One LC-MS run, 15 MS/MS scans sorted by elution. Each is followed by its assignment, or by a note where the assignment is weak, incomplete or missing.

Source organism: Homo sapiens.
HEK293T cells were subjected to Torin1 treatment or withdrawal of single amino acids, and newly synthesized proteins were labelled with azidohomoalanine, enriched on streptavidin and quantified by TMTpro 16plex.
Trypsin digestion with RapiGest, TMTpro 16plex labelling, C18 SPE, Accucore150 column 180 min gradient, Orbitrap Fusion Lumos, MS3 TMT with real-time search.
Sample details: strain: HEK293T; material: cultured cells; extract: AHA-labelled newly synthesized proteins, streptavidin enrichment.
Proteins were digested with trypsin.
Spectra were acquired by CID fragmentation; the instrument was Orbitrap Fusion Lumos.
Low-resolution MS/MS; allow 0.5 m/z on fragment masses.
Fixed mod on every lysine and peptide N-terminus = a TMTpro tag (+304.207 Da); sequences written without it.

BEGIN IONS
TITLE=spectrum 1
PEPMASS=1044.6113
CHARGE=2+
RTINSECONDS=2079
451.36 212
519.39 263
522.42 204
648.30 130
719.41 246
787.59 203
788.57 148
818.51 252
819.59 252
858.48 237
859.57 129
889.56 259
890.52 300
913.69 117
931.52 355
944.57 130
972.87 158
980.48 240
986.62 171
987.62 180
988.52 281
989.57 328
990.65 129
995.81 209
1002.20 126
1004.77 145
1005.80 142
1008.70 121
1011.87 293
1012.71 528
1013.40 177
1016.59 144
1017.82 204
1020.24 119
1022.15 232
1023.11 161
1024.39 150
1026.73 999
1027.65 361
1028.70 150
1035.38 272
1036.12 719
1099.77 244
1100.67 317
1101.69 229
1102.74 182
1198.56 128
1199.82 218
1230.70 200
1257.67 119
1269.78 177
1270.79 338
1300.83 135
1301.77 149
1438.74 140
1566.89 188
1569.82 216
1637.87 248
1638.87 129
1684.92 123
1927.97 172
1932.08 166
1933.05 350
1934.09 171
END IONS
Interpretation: VDEAVAVLQ(+0.98)AHQAK (confidence 0.85); another sequence or form (confidence 0.15)
Modifications: deamidation on Q9
Precursor error: +10.0 ppm
Bond coverage: 13 of 13
Assignments:
451.36,y1
522.42,y2
787.59,y4
858.48,y5
987.62,y6
1100.67,y7
1199.82,y8
1270.79,y9
1569.82,y12
1684.92,y13
519.39,b2
648.30,b3
719.41,b4
818.51,b5
889.56,b6
988.52,b7
1101.69,b8
1230.70,b9
1301.77,b10
1438.74,b11
1566.89,b12
1637.87,b13
859.57,y5 13C
1102.74,b8 13C
1638.87,b13 13C

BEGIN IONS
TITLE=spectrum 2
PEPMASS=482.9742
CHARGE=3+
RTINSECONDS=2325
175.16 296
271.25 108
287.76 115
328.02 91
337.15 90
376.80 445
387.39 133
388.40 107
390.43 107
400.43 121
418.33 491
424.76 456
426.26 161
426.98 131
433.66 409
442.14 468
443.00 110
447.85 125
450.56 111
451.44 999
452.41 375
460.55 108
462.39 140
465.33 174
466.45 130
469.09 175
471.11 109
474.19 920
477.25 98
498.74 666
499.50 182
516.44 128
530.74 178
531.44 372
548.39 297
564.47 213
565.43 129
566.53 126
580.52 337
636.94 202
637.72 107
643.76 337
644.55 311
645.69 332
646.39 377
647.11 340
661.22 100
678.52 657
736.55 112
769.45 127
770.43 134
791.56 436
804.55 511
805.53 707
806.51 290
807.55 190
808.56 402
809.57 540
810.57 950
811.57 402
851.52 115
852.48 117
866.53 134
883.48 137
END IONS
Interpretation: FILPIRDIR (confidence 0.95)
Modifications: only the fixed ones
Precursor error: -2.4 ppm
Bond coverage: 6 of 8
Assignments:
175.16,y1
337.15,y5^2+
769.45,y6
442.14,y7^2+
498.74,y8^2+
678.52,b3
580.52,b7^2+
636.94,b8^2+
271.25,y2-NH3 or y4-H2O^2+
477.25,precursor-H2O^3+

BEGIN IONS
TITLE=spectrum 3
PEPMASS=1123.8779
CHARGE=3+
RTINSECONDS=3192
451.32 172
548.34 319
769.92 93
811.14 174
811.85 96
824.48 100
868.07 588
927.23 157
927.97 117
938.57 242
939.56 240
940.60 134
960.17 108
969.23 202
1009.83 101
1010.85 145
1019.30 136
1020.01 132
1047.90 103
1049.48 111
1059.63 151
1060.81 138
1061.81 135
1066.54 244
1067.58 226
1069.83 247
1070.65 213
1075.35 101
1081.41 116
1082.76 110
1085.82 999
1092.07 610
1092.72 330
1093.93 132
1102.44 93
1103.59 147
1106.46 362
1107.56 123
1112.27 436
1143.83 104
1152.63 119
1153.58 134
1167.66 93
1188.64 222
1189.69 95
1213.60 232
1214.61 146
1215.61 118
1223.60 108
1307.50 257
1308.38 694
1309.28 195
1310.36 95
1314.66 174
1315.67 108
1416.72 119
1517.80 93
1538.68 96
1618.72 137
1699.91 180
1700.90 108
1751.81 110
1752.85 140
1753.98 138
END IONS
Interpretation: EFGDQAEAAQDATLTTTTFQN(+0.98)EDEK (confidence 0.50); EFGDQAEAAQDATLTTTTFQ(+0.98)NEDEK (confidence 0.25); EFGDQAEAAQDATLTTTTFQNEDEK as its M+1 isotope (confidence 0.05); another sequence or form (confidence 0.20)
Assignments under the best match:
451.32,y1
824.48,y4
1416.72,y9
1517.80,y10
1618.72,y11
1081.41,b7
1152.63,b8
1223.60,b9
1751.81,b14
927.23,b15^2+
1049.48,y6-H2O
811.14,b13-H2O^2+
1019.30,b17-H2O^2+
1069.83,b18-H2O^2+
1752.85,b14 13C

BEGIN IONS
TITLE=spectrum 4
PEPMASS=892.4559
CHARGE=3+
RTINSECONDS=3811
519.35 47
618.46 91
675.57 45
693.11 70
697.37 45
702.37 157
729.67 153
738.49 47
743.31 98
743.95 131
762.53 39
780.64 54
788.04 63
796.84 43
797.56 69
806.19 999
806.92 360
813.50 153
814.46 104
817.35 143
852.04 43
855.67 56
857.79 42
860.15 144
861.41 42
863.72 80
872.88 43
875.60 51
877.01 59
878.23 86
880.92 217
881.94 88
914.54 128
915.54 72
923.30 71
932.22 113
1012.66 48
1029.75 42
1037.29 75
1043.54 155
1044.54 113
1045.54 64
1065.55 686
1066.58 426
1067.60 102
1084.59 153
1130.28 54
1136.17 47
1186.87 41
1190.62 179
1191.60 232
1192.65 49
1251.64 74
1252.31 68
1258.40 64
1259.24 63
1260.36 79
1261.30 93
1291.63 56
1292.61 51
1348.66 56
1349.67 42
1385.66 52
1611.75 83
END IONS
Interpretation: TLVSSSADPEGHFETPIWIER (confidence 0.99)
Modifications: only the fixed ones
Precursor error: -3.9 ppm
Bond coverage: 12 of 20
Assignments:
813.50,y6
914.54,y7
1043.54,y8
1190.62,y9
693.11,y11^2+
806.19,y13^2+
519.35,b2
618.46,b3
1065.55,b8
1291.63,b10
1348.66,b11
743.31,b12^2+
817.35,b13^2+
932.22,b15^2+
1037.29,b17^2+
1130.28,b18^2+
1186.87,b19^2+
814.46,y6 13C
915.54,y7 13C
1044.54,y8 13C
1066.58,b8 13C
1292.61,b10 13C
1349.67,b11 13C

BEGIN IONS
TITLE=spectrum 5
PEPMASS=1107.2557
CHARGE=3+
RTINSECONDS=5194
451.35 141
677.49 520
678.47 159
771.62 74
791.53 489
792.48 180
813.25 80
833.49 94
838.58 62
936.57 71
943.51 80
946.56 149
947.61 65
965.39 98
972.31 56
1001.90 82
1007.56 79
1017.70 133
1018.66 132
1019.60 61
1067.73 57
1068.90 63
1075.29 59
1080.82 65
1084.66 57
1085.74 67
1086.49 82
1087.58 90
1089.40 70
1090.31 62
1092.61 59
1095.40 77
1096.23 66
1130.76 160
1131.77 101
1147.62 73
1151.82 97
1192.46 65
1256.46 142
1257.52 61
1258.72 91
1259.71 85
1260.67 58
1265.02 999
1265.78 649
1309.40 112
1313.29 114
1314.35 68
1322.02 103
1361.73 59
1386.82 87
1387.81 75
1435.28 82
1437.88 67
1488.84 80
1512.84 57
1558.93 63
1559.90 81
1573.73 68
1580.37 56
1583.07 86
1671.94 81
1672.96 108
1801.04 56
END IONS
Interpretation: EAGSALLALQ(+0.98)QTALQEDQENINPEK (confidence 0.45); EAGSALLALQQ(+0.98)TALQEDQENINPEK (confidence 0.35); EAGSALLALQQTALQ(+0.98)EDQENINPEK (confidence 0.10)
The peaks do not settle the modification site.
Assignments under the best match:
451.35,y1
677.49,y3
791.53,y4
1018.66,y6
1147.62,y7
833.49,b6
946.56,b7
1017.70,b8
1130.76,b9
1488.84,b12
1559.90,b13
1672.96,b14
1801.04,b15
965.39,b16^2+
1151.82,b19^2+
1265.02,b21^2+
1322.02,b22^2+
1258.72,y8-NH3
771.62,b13-H2O^2+
1256.46,b21-H2O^2+
1313.29,b22-H2O^2+
1361.73,b23-H2O^2+
678.47,y3 13C
792.48,y4 13C
947.61,b7 13C
1019.60,y6 13C
1131.77,b9 13C

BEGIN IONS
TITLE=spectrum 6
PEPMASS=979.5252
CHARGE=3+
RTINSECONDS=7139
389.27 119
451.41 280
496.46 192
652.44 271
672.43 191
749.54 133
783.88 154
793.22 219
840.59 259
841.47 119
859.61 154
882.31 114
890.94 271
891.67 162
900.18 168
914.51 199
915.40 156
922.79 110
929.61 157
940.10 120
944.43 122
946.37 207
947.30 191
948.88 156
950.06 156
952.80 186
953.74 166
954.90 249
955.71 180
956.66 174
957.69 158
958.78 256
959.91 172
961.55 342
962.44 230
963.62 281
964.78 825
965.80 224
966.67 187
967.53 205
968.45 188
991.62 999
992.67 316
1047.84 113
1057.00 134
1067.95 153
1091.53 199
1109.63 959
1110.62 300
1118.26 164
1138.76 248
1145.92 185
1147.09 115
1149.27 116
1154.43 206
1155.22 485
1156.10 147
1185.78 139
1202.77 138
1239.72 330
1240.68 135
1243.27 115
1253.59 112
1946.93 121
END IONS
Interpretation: IVDDQSFPYQSITFPELSNK (confidence 0.90)
Modifications: only the fixed ones
Precursor error: +2.5 ppm
Bond coverage: 8 of 19
Assignments:
451.41,y1
652.44,y3
991.62,y6
496.46,y6^2+
1138.76,y7
1239.72,y8
914.51,y13^2+
1109.63,b7
749.54,b10^2+
793.22,b11^2+
900.18,b13^2+
1091.53,b7-H2O
840.59,b12-H2O^2+
964.78,b14-H2O^2+
992.67,y6 13C
1110.62,b7 13C
1240.68,y8 13C

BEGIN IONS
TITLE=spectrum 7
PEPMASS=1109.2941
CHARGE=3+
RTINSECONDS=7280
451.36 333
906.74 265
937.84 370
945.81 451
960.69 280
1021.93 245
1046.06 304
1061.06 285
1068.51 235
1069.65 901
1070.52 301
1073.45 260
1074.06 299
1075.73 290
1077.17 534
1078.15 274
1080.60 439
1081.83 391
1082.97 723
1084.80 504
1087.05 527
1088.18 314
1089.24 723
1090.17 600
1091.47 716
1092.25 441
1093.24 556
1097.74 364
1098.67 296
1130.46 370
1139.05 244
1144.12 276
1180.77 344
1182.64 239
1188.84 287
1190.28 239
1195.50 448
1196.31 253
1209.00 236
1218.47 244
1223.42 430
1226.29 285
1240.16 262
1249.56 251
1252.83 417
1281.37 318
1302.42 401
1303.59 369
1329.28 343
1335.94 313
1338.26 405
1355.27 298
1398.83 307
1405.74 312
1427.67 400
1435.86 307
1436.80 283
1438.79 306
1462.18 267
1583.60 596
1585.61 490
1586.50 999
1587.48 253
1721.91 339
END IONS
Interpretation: VLTFALSEEVRPQDTVSVIGGVAGGSK as its M+1 isotope (confidence 0.45); VLTFALSEEVRPQ(+0.98)DTVSVIGGVAGGSK (confidence 0.20); another sequence or form (confidence 0.35)
Either deamidation, or the instrument picked a heavier isotope.
Assignments under the best match:
451.36,y1
1435.86,y13
1080.60,y19^2+
1188.84,y21^2+
945.81,b14^2+
1046.06,b16^2+
1089.24,b17^2+
1139.05,b18^2+
1195.50,b19^2+
1436.80,y13 13C

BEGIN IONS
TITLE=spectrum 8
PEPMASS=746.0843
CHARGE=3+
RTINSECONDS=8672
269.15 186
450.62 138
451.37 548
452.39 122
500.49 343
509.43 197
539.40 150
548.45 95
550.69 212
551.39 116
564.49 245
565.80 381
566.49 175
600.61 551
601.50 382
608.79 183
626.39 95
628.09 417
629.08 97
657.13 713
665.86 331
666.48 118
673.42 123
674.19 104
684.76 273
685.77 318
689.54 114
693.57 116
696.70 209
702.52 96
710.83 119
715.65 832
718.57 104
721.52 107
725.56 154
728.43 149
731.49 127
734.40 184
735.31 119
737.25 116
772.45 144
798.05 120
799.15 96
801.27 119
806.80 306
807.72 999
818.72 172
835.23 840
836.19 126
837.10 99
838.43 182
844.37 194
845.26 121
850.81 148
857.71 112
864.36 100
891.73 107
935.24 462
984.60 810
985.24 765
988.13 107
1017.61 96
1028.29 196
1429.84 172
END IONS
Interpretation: EALAQTVLAEVPTQLVSY (confidence 0.90)
Modifications: only the fixed ones
Precursor error: -0.6 ppm
Bond coverage: 7 of 17
Assignments:
269.15,y2
807.72,y7
689.54,b4
1017.61,b7
665.86,b10^2+
1429.84,b11
715.65,b11^2+
935.24,b15^2+
984.60,b16^2+
1028.29,b17^2+
657.13,b10-H2O^2+

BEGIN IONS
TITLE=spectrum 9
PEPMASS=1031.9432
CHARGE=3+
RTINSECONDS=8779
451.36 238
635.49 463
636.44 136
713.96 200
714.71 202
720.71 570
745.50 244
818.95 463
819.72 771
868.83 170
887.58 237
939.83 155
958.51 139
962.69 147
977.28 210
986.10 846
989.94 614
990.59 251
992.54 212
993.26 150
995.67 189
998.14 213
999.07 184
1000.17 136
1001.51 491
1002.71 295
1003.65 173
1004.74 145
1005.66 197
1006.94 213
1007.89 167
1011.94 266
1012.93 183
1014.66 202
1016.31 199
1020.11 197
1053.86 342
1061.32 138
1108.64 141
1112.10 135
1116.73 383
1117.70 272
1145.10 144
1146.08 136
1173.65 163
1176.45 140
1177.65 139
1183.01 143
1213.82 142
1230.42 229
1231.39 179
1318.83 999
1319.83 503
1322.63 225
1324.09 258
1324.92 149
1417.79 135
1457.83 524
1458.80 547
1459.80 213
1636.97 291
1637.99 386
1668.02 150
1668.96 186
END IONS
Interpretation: NLLEISGPETVPLPNVPSIALPSK (confidence 0.90)
Modifications: only the fixed ones
Precursor error: +3.1 ppm
Bond coverage: 8 of 23
Assignments:
451.36,y1
635.49,y3
1116.73,y8
713.96,y11^2+
1636.97,y13
818.95,y13^2+
868.83,y14^2+
887.58,b5
1457.83,b11
1668.02,b13
989.94,b16^2+
1173.65,b20^2+
1230.42,b21^2+
1014.66,b7-NH3
636.44,y3 13C
1117.70,y8 13C
1458.80,b11 13C
1668.96,b13 13C

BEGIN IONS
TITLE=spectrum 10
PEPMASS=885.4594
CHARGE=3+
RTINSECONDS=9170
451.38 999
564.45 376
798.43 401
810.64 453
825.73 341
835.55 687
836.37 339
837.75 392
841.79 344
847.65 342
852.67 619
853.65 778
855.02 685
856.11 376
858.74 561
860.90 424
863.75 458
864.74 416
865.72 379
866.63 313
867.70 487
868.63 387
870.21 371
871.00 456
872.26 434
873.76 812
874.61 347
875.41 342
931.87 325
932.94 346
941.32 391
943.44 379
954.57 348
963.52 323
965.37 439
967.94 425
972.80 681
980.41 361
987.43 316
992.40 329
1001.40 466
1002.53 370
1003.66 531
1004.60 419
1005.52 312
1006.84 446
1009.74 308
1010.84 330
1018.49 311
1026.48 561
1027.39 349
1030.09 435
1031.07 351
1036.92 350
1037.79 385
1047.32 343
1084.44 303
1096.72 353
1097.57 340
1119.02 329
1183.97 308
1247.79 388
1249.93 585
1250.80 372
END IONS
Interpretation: none found

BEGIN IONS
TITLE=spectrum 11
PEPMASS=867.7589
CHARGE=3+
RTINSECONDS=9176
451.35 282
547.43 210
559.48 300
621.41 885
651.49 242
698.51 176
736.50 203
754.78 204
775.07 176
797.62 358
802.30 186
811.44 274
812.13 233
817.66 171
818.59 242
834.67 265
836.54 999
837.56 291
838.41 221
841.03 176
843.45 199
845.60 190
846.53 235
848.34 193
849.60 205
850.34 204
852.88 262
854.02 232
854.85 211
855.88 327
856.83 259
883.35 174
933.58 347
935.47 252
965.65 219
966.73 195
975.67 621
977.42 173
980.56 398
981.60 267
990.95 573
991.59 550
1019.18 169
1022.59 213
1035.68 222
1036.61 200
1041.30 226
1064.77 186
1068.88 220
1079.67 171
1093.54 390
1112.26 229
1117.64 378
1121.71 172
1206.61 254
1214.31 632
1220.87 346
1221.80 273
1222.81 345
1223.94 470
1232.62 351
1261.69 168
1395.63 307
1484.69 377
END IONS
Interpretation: TDSLDWALYDHLMDFLADR (confidence 0.99)
Modifications: only the fixed ones
Precursor error: +0.3 ppm
Bond coverage: 12 of 18
Assignments:
621.41,y5
736.50,y6
980.56,y8
1117.64,y9
559.48,y9^2+
1232.62,y10
1395.63,y11
698.51,y11^2+
754.78,y12^2+
883.35,y14^2+
1041.30,y17^2+
836.54,b5
1022.59,b6
1093.54,b7
1206.61,b8
1484.69,b10
811.44,b11^2+
933.58,b13^2+
990.95,b14^2+
1064.77,b15^2+
1214.31,b18^2+
1112.26,b16-H2O^2+
837.56,b5 13C
981.60,y8 13C

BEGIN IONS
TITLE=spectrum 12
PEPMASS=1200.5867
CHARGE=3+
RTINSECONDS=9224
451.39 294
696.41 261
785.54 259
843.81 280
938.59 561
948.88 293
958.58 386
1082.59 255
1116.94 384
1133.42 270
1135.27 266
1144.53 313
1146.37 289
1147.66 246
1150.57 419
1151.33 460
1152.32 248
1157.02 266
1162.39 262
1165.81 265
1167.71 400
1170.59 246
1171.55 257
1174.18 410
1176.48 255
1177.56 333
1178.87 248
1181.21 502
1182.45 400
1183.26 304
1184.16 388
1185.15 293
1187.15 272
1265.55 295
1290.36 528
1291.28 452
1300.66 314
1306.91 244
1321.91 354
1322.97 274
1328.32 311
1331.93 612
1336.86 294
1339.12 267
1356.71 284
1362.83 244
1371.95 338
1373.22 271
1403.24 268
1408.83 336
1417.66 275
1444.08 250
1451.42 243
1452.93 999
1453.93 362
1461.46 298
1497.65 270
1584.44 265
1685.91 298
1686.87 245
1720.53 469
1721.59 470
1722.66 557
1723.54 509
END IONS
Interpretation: EFDYVINDLTAVPISTSPEEDSTWEFLR, carrying a sodium ion in place of a proton (+21.982 Da) at an undetermined site (confidence 0.40); another sequence or form (confidence 0.60)
Assignments:
938.59,y7
1408.83,y11
1321.91,y23^2+
1452.93,y25^2+
696.41,b3
958.58,b5
1331.93,b21^2+
1167.71,b7-H2O
1265.55,y22^2+ or b20-H2O^2+

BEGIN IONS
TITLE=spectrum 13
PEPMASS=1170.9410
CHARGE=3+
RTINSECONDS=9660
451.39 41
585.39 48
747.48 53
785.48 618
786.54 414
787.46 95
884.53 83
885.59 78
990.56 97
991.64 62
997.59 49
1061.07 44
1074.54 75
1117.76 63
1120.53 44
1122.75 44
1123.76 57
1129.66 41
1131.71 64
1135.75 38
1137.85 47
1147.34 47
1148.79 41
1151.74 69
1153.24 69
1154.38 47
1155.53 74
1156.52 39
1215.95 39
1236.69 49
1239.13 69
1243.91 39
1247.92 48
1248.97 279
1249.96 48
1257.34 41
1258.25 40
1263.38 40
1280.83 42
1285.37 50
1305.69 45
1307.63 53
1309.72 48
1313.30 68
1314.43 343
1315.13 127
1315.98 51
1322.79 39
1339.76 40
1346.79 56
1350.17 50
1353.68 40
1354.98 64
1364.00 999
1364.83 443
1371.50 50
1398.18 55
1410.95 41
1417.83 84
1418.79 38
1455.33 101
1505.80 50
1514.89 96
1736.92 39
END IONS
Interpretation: LMVVGDAPESIQFVLDEDSYLVPELDGVR as its M+1 isotope (confidence 0.85); another sequence or form (confidence 0.15)
Modifications: only the fixed ones
Bond coverage: 6 of 28
Assignments:
785.48,y7
884.53,y8
997.59,y9
1353.68,y24^2+
747.48,b4
990.56,b7
1257.34,b20^2+
1248.97,b20-NH3^2+
991.64,b7 13C

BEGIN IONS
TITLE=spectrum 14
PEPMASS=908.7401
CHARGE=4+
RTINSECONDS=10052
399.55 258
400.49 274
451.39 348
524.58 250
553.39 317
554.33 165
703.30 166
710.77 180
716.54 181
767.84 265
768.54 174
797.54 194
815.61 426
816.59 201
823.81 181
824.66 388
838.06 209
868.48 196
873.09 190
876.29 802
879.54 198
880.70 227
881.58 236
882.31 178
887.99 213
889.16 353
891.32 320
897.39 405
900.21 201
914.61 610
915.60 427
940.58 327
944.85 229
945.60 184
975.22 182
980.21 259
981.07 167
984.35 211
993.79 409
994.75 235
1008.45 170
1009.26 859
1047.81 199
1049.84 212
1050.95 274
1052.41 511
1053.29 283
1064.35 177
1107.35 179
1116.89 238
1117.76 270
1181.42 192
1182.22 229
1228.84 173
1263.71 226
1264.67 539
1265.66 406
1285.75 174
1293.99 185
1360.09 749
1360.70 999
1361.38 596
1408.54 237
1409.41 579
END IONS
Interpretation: PVQSVVPEMEESGAQLLLEMLTFNPHK (confidence 0.99)
Modifications: only the fixed ones
Precursor error: +0.7 ppm
Bond coverage: 13 of 26
Assignments:
451.39,y1
400.49,y4^2+
1047.81,y6
524.58,y6^2+
880.70,y12^2+
944.85,y13^2+
980.21,y14^2+
1052.41,y16^2+
1116.89,y17^2+
1181.42,y18^2+
1360.09,y21^2+
1409.41,y22^2+
716.54,b4
815.61,b5
914.61,b6
873.09,b14^2+
993.79,b16^2+
797.54,b5-H2O
816.59,b5 13C
915.60,b6 13C

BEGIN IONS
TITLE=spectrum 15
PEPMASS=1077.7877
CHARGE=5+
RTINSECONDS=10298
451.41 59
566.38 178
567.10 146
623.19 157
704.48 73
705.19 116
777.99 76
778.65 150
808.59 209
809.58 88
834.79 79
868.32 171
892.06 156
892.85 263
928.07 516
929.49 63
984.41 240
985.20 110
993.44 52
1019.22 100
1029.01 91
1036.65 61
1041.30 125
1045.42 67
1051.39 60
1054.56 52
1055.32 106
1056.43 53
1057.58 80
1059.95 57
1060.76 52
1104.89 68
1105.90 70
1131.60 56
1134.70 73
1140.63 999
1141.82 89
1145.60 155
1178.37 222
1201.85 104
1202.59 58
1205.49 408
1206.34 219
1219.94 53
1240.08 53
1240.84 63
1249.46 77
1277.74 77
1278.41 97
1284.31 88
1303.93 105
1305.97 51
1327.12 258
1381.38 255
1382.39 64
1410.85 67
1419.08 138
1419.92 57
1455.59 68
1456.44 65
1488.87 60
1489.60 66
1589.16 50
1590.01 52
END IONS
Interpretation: EQFVPGPNEKPLYTAEPVTLEDLQLLADLFYLPYEHGPK as its M+1 isotope (confidence 0.40); EQFVPGPN(+0.98)EKPLYTAEPVTLEDLQLLADLFYLPYEHGPK (confidence 0.15); EQ(+0.98)FVPGPNEKPLYTAEPVTLEDLQLLADLFYLPYEHGPK (confidence 0.05); EQFVPGPNEKPLYTAEPVTLEDLQ(+0.98)LLADLFYLPYEHGPK (confidence 0.05); another sequence or form (confidence 0.35)
Assignments under the best match:
451.41,y1
1131.60,y7
566.38,y7^2+
623.19,y8^2+
704.48,y9^2+
777.99,y10^2+
892.06,y12^2+
984.41,y14^2+
808.59,b4
868.32,b10^2+
1054.56,b13^2+
1140.63,b15^2+
1205.49,b16^2+
1589.16,b23^2+
1381.38,y21-H2O^2+
1145.60,a8
809.58,b4 13C